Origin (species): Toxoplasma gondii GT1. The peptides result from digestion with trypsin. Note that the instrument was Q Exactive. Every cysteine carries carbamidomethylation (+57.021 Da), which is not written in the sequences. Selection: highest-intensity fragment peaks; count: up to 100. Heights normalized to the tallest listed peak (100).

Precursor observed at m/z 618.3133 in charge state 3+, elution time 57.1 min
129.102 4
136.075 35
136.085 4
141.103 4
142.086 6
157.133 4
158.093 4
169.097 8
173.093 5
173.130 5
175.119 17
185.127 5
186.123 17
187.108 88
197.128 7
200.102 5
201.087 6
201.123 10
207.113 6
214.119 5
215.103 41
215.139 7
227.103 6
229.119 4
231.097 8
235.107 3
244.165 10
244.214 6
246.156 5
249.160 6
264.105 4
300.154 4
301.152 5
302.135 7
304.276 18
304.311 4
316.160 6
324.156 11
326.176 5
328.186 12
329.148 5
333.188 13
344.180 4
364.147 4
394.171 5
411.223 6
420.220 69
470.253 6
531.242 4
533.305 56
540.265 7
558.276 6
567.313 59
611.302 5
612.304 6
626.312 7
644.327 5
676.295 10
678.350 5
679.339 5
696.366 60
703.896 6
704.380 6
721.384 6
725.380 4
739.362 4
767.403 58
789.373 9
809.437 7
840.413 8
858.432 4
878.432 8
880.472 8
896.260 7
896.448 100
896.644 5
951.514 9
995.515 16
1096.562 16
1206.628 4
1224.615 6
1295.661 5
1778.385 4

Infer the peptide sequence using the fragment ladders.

Precursor m/z 618.3133, charge 3+, neutral mass 1851.918 Da.

Here is the y series, read from the C-terminus and starting from water plus a proton (19.018):
y1 175.119: +156.101 = R
y2 246.156: +71.037 = A
y3 333.188: +87.032 = S
y4 420.220: +87.032 = S
y5 533.305: +113.085 = L/I
y6 696.366: +163.061 = Y
y7 767.403: +71.037 = A
y8 896.448: +129.045 = E
y9 995.515: +99.067 = V
y10 1096.562: +101.047 = T
y11 1224.615: +128.053 = Q
y12 1295.661: +71.046 = A
From the end of the y ladder to the whole peptide (MH+): 557.26 = a gap that this step does not resolve

In the b series, reading runs from the N-terminus and begins at a proton (1.007):
b2 215.103: +214.096 = possibly D + V
b3 328.186: +113.083 = L/I
b5 558.276: +230.090 = possibly E + T, or M + V

These steps get as far as {214.096}L{230.090}AQTVEAYLSSAR, leaving the gaps open. Each L may be isoleucine.

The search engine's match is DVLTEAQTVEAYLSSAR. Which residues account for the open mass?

The gap of 214.096 is DV, calculated 214.095.
The gap of 230.090 is TE, calculated 230.090.
The whole peptide comes to 1851.921 Da, against 1851.918 measured.

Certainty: secure, 99%
Explained peaks: 896.448: y8, 187.108: a2, 420.220: y4, 696.366: y6, 767.403: y7, 533.305: y5, 215.103: b2, 136.075: immonium Y, 175.119: y1, 1096.562: y10, 995.515: y9, 333.188: y3, 328.186: b3, 201.123: int TV, 878.432: y8-H2O, 231.097: int TE, 840.413: b8-H2O, 540.265: b5-H2O, 215.139: int LT, 302.135: int TEA, 197.128: int LT-H2O, 207.113: int AY-CO, 1224.615: y11, 316.160: y3-NH3, 201.087: int EA, 411.223: b4-H2O, 558.276: b5, 329.148: int EAQ, 173.093: int EA-CO, 678.350: y6-H2O, 611.302: b6-H2O, 246.156: y2, 301.152: int AQT, 1295.661: y12, 679.339: y6-NH3, 200.102: int AQ, 173.130: int TV-CO, 739.362: b7-H2O, 344.180: int LTE, 158.093: y1-NH3, 364.147: int EAY, 300.154: int VEA, 229.119: int VE, 235.107: int AY